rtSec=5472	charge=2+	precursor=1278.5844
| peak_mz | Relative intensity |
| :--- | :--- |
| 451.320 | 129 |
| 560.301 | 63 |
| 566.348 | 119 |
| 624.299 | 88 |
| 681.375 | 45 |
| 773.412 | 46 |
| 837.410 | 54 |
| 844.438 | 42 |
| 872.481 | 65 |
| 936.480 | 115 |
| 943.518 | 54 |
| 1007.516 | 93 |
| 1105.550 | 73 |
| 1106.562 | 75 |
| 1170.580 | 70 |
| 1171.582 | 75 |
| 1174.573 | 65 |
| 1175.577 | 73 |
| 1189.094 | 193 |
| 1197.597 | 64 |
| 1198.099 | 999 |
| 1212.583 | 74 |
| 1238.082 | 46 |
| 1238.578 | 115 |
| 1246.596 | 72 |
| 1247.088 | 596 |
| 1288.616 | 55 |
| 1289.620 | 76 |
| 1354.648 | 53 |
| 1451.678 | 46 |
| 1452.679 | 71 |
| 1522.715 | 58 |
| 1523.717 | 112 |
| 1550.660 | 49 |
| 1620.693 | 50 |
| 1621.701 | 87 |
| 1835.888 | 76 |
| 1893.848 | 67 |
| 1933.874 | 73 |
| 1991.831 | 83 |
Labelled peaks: y1 +K[TMTpro] (451.320), y2 +D (566.348), y3 +D (681.375), y4 +Y (844.438), y6 +NF (1105.550), y10 (1620.693), b3 +[TMTpro]-M[Oxidation]GD (624.299), b5 +VN (837.410), b6 +V (936.480), b7 +A (1007.516), b8 +Y (1170.580), y7-H3PO4 (1174.573), y8-H3PO4 (1288.616), y9-H3PO4 (1451.678), y10-H3PO4 (1522.715), b3-CH4SO (560.301), b5-CH4SO (773.412), b6-CH4SO (872.481), b7-CH4SO (943.518), y6 M+1 (1106.562), b8 M+1 (1171.582), y7-H3PO4 M+1 (1175.577), y8-H3PO4 M+1 (1289.620), y9-H3PO4 M+1 (1452.679), y10 M+1 (1621.701)
Plausible peptides:
- [TMTpro]-M[Oxidation]GDVNVAYNS[Phospho]NFYDDK[TMTpro]	0.99
Molecular formula: C96[13C]14H165N22[15N]4O39PS
Theoretical neutral mass: 2555.1537 Da
Precursor error: +0.2 ppm
Intensity explained: 40%
Backbone bonds with an ion: 10 of 15
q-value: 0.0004
From protein: Protein DOP1 homolog PFC0245c (PFC0245c, O97239)
Measured neutral mass: 2555.154 Da

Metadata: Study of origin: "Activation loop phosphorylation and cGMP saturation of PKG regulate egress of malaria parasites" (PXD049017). Source organism: Plasmodium falciparum 3D7. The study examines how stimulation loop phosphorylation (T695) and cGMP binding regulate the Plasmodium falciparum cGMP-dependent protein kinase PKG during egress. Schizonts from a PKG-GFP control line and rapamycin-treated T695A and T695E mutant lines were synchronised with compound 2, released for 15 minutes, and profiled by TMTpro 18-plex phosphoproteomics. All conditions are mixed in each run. The sample: strain: 3D7; material: schizonts; treatment: compound 2 for 2 h then washout for 15 min; extract: phosphopeptides (SMOAC TiO2 and Fe-NTA), high pH reversed-phase fraction; tmt mix: PKG-GFP control, pkg T695A and pkg T695E lines (rapamycin treated), 3 biological x 2 technical replicates; fraction: 4. Cleaved with trypsin. Instrument: Orbitrap Eclipse; fragmentation: CID.